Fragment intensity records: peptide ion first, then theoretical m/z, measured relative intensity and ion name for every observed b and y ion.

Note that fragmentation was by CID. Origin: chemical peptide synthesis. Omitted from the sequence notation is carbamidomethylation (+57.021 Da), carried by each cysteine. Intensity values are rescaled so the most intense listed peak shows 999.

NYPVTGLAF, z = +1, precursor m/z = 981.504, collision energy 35
278.114 1 b2+
350.207 3 y3+
375.166 6 b3+
407.229 1 y4+
474.235 25 b4+
508.277 107 y5+
575.282 58 b5+
607.345 4 y6+
632.304 45 b6+
704.398 999 y7+
745.388 522 b7+
816.425 656 b8+
867.461 49 y8+

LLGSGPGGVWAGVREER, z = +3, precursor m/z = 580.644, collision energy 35
175.119 1 y1+
217.106 1 y3++
227.175 55 b2+
284.197 6 b3+
295.156 1 y4++
304.162 10 y2+
371.229 10 b4+
373.201 2 y6++
428.250 12 b5+
433.204 1 y3+
501.759 6 y8++
525.303 6 b6+
551.294 6 y9++
579.804 1 y10++
589.305 1 y4+
608.315 5 y11++
639.346 1 b8+
656.841 130 y12++
685.352 120 y13++
688.374 1 y5+
718.886 6 b15++
728.868 66 y14++
738.414 2 b9+
757.379 999 y15++
783.407 4 b16++
813.921 21 y16++
816.432 1 y7+
924.494 1 b10+
995.531 1 b11+
1052.552 1 b12+
1151.621 1 b13+

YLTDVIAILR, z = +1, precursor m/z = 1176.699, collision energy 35
378.202 6 b3+
401.287 11 y3+
472.324 36 y4+
493.229 23 b4+
585.408 39 y5+
592.298 63 b5+
684.477 999 y6+
705.382 31 b6+
776.419 152 b7+
799.504 66 y7+
889.503 86 b8+
900.551 27 y8+
1002.587 15 b9+
1013.635 16 y9+

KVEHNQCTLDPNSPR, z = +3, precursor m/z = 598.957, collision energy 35
175.119 3 y1+
179.110 1 b3++
228.171 6 b2+
237.127 1 y4++
247.640 1 b4++
272.172 22 y2+
285.653 116 y5++
304.661 13 b5++
343.167 28 y6++
357.213 21 b3+
359.204 31 y3+
368.690 56 b6++
448.706 83 b7++
450.233 14 y8++
473.247 57 y4+
494.272 73 b4+
530.248 29 y9++
555.772 223 b9++
570.299 999 y5+
594.277 1 y10++
608.315 24 b5+
613.285 397 b10++
651.299 29 y11++
661.812 8 b11++
685.326 400 y6+
718.833 11 b12++
719.828 65 y12++
736.374 52 b6+
784.350 43 y13++
798.410 168 y7+
810.875 5 b14++
833.884 137 y14++
896.404 25 b7+
899.458 94 y8+
997.452 16 b8+
1059.489 37 y9+
1110.536 14 b9+
1187.547 2 y10+
1225.563 36 b10+
1301.590 1 y11+
1322.616 1 b11+

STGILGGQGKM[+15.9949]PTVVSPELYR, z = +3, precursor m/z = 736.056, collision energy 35
226.137 2 y3++
246.108 18 b3+
290.658 1 y4++
338.182 14 y2+
339.184 47 y5++
359.193 77 b4+
382.701 17 y6++
432.235 3 y7++
450.251 6 b10++
451.266 38 y3+
472.277 123 b5+
523.769 77 b11++
529.298 27 b6+
532.293 8 y9++
572.295 83 b12++
580.819 496 y10++
586.320 27 b7+
622.819 274 b13++
654.337 259 y11++
672.353 295 b14++
677.362 531 y5+
714.378 150 b8+
718.384 109 y12++
721.887 403 b15++
746.895 132 y13++
764.394 799 y6+
765.403 566 b16++
771.400 22 b9+
810.924 46 y14++
813.930 9 b17++
839.435 146 y15++
863.462 999 y7+
867.946 542 y16++
878.451 8 b18++
899.495 156 b10+
924.488 444 y17++
934.993 36 b19++
962.531 292 y8+
1009.541 58 y19++
1016.525 3 b20++
1046.530 282 b11+
1063.578 35 y9+
1143.583 28 b12+
1160.631 174 y10+
1244.630 12 b13+
1307.666 6 y11+
1343.699 21 b14+
1442.767 9 b15+
1529.799 6 b16+

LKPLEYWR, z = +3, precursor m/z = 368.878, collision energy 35
170.123 1 b3++
175.119 80 y1+
181.103 16 y2++
226.665 24 b4++
242.186 108 b2+
262.634 448 y3++
291.186 509 b5++
327.156 24 y4++
339.239 8 b3+
361.198 427 y2+
432.224 999 y6++
452.323 51 b4+
465.758 8 b7++
496.272 535 y7++
524.262 865 y3+
581.366 138 b5+
653.304 44 y4+
744.429 10 b6+
766.388 2 y5+
863.441 1 y6+

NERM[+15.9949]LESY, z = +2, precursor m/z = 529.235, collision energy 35
182.081 238 y1+
244.093 48 b2+
269.113 647 y2+
274.118 2 b4++
330.660 12 b5++
395.182 72 b6++
398.156 84 y3+
400.194 33 b3+
407.692 23 y6++
438.698 496 b7++
472.213 16 y7++
511.240 154 y4+
547.229 42 b4+
658.275 24 y5+
660.313 258 b5+
789.356 999 b6+
814.376 126 y6+
876.388 335 b7+
943.419 4 y7+

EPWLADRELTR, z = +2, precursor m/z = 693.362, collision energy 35
227.103 5 b2+
276.167 29 y2+
337.701 70 y5++
389.251 59 y3+
395.214 111 y6++
413.182 11 b3+
430.733 14 y7++
487.275 53 y8++
499.241 15 b8++
518.293 40 y4+
526.266 17 b4+
580.315 244 y9++
606.306 612 b10++
628.841 999 y10++
674.394 188 y5+
712.330 22 b6+
789.421 8 y6+
860.458 6 y7+
868.431 18 b7+
973.543 7 y8+
997.474 35 b8+
1110.558 48 b9+
1159.622 2 y9+
1211.605 49 b10+
1256.675 2 y10+

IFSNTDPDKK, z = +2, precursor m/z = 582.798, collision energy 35
261.160 182 b2+
275.208 412 y2+
348.192 58 b3+
352.185 5 y6++
390.235 7 y3+
409.206 21 y7++
452.722 448 y8++
462.235 26 b4+
487.287 911 y4+
526.256 645 y9++
563.282 36 b5+
602.314 87 y5+
678.309 535 b6+
703.362 111 y6+
775.362 9 b7+
817.405 143 y7+
890.389 471 b8+
904.437 999 y8+
1018.484 84 b9+
1051.505 63 y9+